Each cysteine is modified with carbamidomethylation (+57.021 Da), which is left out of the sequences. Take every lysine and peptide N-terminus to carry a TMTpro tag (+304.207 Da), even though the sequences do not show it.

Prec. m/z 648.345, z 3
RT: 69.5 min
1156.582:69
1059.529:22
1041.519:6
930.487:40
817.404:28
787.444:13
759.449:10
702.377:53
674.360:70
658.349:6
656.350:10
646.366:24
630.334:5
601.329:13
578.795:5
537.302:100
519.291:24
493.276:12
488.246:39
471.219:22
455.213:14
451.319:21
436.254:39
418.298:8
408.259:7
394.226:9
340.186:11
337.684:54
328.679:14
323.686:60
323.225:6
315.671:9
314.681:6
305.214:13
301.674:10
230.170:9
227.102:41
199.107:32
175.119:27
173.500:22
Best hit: MTHLPELDTLPSER, probability 0.99
Modifications: only the fixed ones; Elemental formula: C78[13C]7H140N20[15N]2O27S; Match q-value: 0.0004; Source protein: SEC24 homolog B, COPII coat complex component (Sec24b, A0ABK0LR69); Species: Rattus norvegicus; Precursor neutral mass: 1942.013 Da
Ions assigned:
1156.582:69 "y10"
1059.529:22 "y9"
1041.519:6 "y9-H2O"
930.487:40 "y8"
817.404:28 "y7"
787.444:13 "b4"
759.449:10 "a4"
702.377:53 "y6"
674.360:70 "b3"
658.349:6 "unassigned"
656.350:10 "b3-H2O"
646.366:24 "a3"
630.334:5 "unassigned"
601.329:13 "y5"
578.795:5 "y10++"
537.302:100 "b2"
519.291:24 "b2-H2O"
493.276:12 "unassigned"
488.246:39 "y4"
471.219:22 "y4-NH3"
455.213:14 "internal PELD"
451.319:21 "unassigned"
436.254:39 "b1"
418.298:8 "unassigned"
408.259:7 "a1"
394.226:9 "b4++"
340.186:11 "internal LPE"
337.684:54 "b3++"
328.679:14 "b3-H2O++"
323.686:60 "unassigned"
323.225:6 "unassigned"
315.671:9 "unassigned"
314.681:6 "unassigned"
305.214:13 "tag ion"
301.674:10 "unassigned"
230.170:9 "unassigned"
227.102:41 "internal PE"
199.107:32 "internal PE-CO"
175.119:27 "y1"
173.500:22 "unassigned"

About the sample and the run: Biological source: Rattus norvegicus. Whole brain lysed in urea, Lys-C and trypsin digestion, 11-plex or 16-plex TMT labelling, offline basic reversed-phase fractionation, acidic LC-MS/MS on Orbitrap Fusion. Proteins were proteolysed with trypsin. Peptides were fragmented with HCD and the spectra were recorded on Orbitrap Fusion.